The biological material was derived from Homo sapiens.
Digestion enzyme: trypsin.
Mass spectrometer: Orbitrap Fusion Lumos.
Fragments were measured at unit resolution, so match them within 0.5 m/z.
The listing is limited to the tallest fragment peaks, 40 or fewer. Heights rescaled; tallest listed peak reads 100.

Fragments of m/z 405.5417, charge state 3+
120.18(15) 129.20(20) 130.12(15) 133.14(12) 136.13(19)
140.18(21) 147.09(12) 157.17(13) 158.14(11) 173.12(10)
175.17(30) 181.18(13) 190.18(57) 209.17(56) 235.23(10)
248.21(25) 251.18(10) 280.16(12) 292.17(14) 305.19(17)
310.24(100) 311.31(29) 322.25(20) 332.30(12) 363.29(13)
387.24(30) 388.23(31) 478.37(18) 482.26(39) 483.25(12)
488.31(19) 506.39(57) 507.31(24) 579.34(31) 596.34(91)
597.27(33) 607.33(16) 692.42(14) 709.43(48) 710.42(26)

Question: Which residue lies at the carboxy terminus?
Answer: Arginine, R.

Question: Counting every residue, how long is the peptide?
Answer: 10 amino acid residues.

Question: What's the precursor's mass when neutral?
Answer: 1213.603 Da, where the mass equals 3 times (m/z − 1.00728).

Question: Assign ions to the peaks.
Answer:
175.17 y1 +R
322.25 y2 +F
482.26 y3 +C(cam)
596.34 y4 +N
709.43 y5 +L
209.17 b2 +HA
506.39 b5 +TPV
157.17 y1-H2O
305.19 y2-NH3
579.34 y4-NH3
692.42 y5-NH3
292.17 b3-H2O
488.31 b5-H2O
181.18 a2
310.24 b3 or b6(2+)
120.18 immonium F
483.25 y3 M+1
507.31 b5 M+1
597.27 y4 M+1
710.42 y5 M+1

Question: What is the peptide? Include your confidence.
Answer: HATPVLNC(cam)FR, confident

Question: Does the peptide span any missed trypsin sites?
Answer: No site was missed.

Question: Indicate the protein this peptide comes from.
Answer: Calcineurin-binding protein cabin-1 (CABIN1, Q9Y6J0), residues 1121 to 1130.